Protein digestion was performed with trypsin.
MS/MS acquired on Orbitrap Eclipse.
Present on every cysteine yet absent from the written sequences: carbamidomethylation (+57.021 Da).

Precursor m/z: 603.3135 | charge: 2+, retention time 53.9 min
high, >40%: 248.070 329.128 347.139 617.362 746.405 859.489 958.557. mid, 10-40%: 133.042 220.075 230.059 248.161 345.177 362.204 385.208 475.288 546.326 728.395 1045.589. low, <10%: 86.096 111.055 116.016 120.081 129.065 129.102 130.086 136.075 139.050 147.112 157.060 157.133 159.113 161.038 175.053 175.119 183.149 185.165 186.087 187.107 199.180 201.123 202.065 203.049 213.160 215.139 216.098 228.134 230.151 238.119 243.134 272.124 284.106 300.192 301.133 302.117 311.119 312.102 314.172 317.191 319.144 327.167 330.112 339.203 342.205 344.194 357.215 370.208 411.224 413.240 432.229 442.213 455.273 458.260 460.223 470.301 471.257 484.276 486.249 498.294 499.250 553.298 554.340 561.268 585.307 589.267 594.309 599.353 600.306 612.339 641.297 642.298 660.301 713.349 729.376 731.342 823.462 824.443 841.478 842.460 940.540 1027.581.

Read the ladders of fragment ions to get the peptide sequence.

The precursor appears at m/z 603.3135 with charge 2+; its neutral mass is 1204.612 Da.

y-ion ladder, read starting at the C-terminus, from H2O plus a proton (19.018):
y1 147.112: +128.094 = K
y2 248.161: +101.049 = T
y3 362.204: +114.043 = N
y4 475.288: +113.084 = L/I
y5 546.326: +71.038 = A
y6 617.362: +71.036 = A
y7 746.405: +129.043 = E
y8 859.489: +113.084 = L/I
y9 958.557: +99.068 = V
y10 1045.589: +87.032 = S
Remaining mass between the last y ion and MH+: 160.03 = C(+57.02)

The b ladder begins at 1.007 (a proton) and is read from the N-terminus:
b2 248.070: +247.063 = a gap that may be C(+57.02) + S (this step gives no order)
b3 347.139: +99.069 = V
b4 460.223: +113.084 = L/I
b5 589.267: +129.044 = E
b6 660.301: +71.034 = A
b7 731.342: +71.041 = A

The spectrum matches CSVLEAAINTK, whose calculated mass is 1204.612 Da. Telling L from I takes more than these masses.

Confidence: 99%
Ion assignments:
  859.489 y8
  329.128 b3-H2O
  746.405 y7
  617.362 y6
  347.139 b3
  958.557 y9
  248.070 b2
  362.204 y3
  220.075 a2
  230.059 b2-H2O
  546.326 y5
  475.288 y4
  728.395 y7-H2O
  133.042 a1
  1045.589 y10
  248.161 y2
  385.208 internal LEAA
  345.177 y3-NH3
  319.144 a3
  594.309 precursor-H2O 2+
  129.102 y1-H2O
  147.112 y1
  460.223 b4
  185.165 internal VL-CO
  86.096 Imm-L/I
  841.478 y8-H2O
  243.134 internal LE
  314.172 internal LEA
  432.229 a4
  215.139 internal LE-CO
  159.113 internal SV-CO
  216.098 internal NT
  130.086 y1-NH3
  213.160 internal VL
  729.376 y7-NH3
  458.260 y4-NH3
  842.460 y8-NH3
  228.134 internal IN
  272.124 internal EAA
  187.107 internal SV
  344.194 y3-H2O
  731.342 b7
  599.353 y6-H2O
  370.208 internal AAIN
  561.268 a5
  660.301 b6
  642.298 b6-H2O
  342.205 internal VLE
  940.540 y9-H2O
  230.151 y2-H2O
  1027.581 y10-H2O
  413.240 internal VLEA
  442.213 b4-H2O
  300.192 internal SVL
  589.267 b5